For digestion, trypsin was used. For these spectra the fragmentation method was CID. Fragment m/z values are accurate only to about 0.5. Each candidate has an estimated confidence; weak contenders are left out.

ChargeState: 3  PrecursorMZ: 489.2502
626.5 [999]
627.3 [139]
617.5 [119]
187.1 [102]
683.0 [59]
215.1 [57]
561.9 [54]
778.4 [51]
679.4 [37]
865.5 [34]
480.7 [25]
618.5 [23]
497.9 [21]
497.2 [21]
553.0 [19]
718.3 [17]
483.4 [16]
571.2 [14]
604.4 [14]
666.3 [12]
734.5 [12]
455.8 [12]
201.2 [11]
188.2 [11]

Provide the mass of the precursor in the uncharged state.
The expression (m/z − 1.00728) × 3 evaluates to 1464.729 Da.

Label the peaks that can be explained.
y9²⁺ (626.5); y9-H2O²⁺ (617.5); a2 (187.1); y10²⁺ (683.0); b2 (215.1); y8²⁺ (561.9); y7²⁺ (497.2); y5 (718.3)

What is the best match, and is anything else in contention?
TLEEFKFYFNK
Est. probability: 0.99

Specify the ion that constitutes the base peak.
Assignment for m/z 626.5: y9²⁺, i.e. the last 9 residues (EEFKFYFNK), charge 2+.

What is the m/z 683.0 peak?
mz=683.0; ion=y10²⁺; description=the last 10 residues (LEEFKFYFNK), charge 2+

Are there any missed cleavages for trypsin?
1 (after K6).

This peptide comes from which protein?
Arb2 domain-containing protein (CGI_10003651, K1R8U3), residues 114 to 124 (other genes whose proteins hold it: 1).